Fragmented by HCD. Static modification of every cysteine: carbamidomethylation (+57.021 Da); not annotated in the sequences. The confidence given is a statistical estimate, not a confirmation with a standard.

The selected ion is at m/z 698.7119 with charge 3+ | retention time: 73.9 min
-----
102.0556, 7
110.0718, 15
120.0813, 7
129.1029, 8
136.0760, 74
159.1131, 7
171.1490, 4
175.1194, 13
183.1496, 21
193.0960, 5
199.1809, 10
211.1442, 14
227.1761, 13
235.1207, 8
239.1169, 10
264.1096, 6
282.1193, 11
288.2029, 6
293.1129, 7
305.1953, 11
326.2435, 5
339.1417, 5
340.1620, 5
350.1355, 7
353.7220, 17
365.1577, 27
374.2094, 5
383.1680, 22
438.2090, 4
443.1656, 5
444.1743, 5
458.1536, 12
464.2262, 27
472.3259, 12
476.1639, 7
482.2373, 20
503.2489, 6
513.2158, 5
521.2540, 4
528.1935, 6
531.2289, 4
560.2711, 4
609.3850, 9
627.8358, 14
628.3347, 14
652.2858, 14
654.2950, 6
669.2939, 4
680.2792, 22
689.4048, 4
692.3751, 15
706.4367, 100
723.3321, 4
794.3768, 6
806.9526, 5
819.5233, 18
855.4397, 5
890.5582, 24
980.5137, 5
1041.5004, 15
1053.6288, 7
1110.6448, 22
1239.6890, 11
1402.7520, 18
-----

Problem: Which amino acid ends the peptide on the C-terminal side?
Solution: Arginine, R.

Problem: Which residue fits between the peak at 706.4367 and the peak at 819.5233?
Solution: That is a gap of 113.0866, so it matches leucine or isoleucine (L/I) (residue mass 113.0841).

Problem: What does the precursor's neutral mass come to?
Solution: 2093.114 Da. Working: subtract the proton mass 1.00728 from the m/z, then multiply by 3.

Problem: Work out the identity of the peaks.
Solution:
mz,ion
175.1194,y1
288.2029,y2
472.3259,y4
609.3850,y5
305.1953,y5++
706.4367,y6
353.7220,y6++
819.5233,y7
890.5582,y8
1053.6288,y9
1110.6448,y10
1239.6890,y11
1402.7520,y12
806.9526,y14++
282.1193,b2
383.1680,b3
482.2373,b4
692.3751,b6
855.4397,b7
1041.5004,b9
521.2540,b9++
689.4048,y6-NH3
264.1096,b2-H2O
365.1577,b3-H2O
464.2262,b4-H2O
183.1496,internal-PI-CO
199.1809,internal-IL-CO
211.1442,internal-PI
227.1761,internal-IL
235.1207,internal-PH
239.1169,internal-HT
293.1129,internal-YE
350.1355,internal-YEG
374.2094,internal-PIY
503.2489,internal-PIYE
560.2711,internal-PIYEG
723.3321,internal-PIYEGY
102.0556,E immonium
110.0718,H immonium
136.0760,Y immonium

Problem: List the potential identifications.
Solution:
1. [+43.0058]-THTVPIYEGYALPHAILR 99%

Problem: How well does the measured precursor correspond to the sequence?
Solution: The theoretical value, m/z 698.7092, yields a relative error of +3.8 ppm.